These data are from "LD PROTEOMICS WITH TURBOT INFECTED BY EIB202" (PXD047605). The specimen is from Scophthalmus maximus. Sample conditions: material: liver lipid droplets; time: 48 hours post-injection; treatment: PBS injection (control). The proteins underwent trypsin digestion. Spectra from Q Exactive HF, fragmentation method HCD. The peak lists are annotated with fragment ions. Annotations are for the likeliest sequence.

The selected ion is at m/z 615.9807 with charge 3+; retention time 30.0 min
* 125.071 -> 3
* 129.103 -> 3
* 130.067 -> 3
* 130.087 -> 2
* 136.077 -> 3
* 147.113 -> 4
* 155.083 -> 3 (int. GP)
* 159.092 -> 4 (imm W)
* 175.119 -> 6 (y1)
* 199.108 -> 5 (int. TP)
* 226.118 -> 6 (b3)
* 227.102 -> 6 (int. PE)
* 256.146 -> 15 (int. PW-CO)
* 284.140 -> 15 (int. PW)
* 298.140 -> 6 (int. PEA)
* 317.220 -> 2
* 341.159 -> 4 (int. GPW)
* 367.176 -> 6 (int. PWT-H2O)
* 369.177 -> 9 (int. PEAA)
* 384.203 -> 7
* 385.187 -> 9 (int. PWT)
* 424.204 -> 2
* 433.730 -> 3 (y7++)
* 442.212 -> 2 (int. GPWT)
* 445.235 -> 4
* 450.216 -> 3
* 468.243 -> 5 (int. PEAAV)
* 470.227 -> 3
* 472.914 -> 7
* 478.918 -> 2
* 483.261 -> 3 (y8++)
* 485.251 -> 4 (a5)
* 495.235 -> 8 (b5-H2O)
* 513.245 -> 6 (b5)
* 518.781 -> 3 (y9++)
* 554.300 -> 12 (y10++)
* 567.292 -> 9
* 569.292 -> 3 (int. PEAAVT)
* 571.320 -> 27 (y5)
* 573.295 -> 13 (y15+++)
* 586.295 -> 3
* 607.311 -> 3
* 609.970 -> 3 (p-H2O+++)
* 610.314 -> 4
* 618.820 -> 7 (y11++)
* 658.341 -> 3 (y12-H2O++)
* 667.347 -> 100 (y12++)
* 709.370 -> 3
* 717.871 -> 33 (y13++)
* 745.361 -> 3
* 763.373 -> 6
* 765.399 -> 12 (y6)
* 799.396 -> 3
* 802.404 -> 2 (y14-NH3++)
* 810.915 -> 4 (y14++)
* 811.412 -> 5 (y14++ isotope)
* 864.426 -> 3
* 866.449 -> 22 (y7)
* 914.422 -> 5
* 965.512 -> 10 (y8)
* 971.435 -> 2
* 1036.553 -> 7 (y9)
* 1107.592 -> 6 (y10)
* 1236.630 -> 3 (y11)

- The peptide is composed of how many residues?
  A total of 17 residues.

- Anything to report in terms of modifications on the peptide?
  Yes (carbamidomethylation on H12).

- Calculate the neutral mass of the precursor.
  The expression (m/z − 1.00728) × 3 evaluates to 1844.920 Da.

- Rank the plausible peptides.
  AGPWTPEAAVTH[Carbamidomethyl]PEAVR
Probability correct: 90%